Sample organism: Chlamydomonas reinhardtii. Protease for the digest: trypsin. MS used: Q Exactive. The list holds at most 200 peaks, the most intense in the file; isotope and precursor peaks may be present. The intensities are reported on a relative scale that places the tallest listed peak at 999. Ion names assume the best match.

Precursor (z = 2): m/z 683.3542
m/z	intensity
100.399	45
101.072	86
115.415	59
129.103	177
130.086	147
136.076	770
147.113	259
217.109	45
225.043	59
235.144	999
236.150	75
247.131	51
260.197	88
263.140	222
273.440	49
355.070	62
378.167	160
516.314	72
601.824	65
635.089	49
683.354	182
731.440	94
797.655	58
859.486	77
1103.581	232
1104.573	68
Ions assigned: 101.072 -> imm. Q, 129.103 -> y_1-18, 130.086 -> y_1-17, 136.076 -> imm. Y, 147.113 -> y_1, 235.144 -> a_2, 236.150 -> a_2 M+1, 260.197 -> y_2, 263.140 -> b_2, 378.167 -> b_3, 516.314 -> y_4, 601.824 -> y_10^2+, 683.354 -> precursor^2+, 731.440 -> y_6, 1103.581 -> y_9
Shortlist: {"YVDEQSKQQIK": 0.99}
Chemical formula: C59H96N16O21; Theoretical neutral mass: 1364.6936 Da; Matched intensity: 85%; Bond coverage: 7 of 10; Source protein: Small ribosomal subunit protein uS9c (CHLRE_13g573351v5, A8HSU7); Protein positions: 95-105; Protein's organism: Chlamydomonas reinhardtii; Neutral mass: 1364.694 Da; Residues the ladder does not order: E4-Q5, S6-K7